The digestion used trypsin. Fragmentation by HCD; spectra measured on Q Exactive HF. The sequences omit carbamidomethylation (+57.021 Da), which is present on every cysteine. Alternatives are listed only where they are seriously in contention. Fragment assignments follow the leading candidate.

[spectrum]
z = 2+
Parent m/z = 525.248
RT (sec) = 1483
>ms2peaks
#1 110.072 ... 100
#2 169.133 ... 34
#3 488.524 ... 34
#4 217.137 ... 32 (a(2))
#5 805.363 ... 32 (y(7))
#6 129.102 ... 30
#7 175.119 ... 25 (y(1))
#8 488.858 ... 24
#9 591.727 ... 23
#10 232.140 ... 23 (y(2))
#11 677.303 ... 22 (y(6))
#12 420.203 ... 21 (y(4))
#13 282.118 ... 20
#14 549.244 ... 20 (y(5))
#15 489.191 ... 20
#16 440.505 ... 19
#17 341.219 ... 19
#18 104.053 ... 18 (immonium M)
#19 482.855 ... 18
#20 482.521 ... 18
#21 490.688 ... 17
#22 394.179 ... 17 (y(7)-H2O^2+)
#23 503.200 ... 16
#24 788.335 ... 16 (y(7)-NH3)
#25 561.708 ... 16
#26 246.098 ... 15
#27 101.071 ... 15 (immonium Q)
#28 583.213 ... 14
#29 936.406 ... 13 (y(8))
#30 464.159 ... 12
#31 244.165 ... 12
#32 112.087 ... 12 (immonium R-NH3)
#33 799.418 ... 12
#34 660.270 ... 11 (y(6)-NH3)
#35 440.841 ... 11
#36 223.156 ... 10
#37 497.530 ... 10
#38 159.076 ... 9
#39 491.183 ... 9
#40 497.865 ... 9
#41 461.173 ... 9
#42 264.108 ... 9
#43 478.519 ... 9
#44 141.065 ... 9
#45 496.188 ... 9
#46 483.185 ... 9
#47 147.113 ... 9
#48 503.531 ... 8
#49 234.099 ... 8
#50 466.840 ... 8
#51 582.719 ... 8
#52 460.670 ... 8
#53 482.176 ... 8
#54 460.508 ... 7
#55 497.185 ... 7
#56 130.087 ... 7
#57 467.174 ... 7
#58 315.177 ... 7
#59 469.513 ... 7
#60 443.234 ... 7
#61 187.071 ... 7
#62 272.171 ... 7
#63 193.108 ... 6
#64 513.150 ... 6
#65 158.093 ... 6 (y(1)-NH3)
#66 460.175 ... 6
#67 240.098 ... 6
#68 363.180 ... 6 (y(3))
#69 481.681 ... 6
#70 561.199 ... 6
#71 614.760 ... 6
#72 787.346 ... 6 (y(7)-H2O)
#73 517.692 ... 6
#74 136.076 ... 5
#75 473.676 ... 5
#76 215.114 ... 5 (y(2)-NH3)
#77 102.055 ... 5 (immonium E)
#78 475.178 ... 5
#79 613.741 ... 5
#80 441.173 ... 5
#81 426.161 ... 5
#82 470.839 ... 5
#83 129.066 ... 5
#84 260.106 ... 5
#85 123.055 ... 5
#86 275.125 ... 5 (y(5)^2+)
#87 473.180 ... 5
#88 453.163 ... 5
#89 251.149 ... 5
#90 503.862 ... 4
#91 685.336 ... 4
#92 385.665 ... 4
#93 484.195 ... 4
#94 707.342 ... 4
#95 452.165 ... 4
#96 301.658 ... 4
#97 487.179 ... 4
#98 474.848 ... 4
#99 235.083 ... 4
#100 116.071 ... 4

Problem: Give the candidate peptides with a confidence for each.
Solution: IMQQEGMGR
Match confidence: 99%
Also possible: none